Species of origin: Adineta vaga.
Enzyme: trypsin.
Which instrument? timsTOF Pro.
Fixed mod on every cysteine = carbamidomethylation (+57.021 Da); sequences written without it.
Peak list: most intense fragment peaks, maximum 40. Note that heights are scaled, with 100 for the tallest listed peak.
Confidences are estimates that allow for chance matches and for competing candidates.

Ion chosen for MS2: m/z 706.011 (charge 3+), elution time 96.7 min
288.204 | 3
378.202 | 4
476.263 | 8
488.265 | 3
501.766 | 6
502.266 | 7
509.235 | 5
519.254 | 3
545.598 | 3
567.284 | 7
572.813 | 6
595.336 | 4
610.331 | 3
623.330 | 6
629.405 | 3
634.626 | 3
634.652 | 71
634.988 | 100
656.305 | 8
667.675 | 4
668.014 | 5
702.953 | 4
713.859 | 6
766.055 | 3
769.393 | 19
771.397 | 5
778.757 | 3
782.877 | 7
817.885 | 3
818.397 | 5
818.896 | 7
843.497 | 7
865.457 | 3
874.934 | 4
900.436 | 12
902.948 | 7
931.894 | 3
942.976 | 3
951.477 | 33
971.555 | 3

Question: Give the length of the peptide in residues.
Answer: It has 19 residues.

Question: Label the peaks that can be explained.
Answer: y4 (378.20); internal PGIAH (476.26); y5 (509.24); y9²⁺ (519.25); internal PGIAHF (623.33); y17³⁺ (634.65); y17³⁺ M+1 (634.99); y6 (656.31); y18³⁺ (667.68); y18³⁺ M+1 (668.01); y12²⁺ (713.86); y7 (769.39); y14²⁺ (817.89); y8 (900.44); y16²⁺ (902.95); y17-NH3²⁺ (942.98); y17²⁺ (951.48)

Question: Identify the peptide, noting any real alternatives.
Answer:
  DVPGIAHFLEHMLFMGSSK: 0.90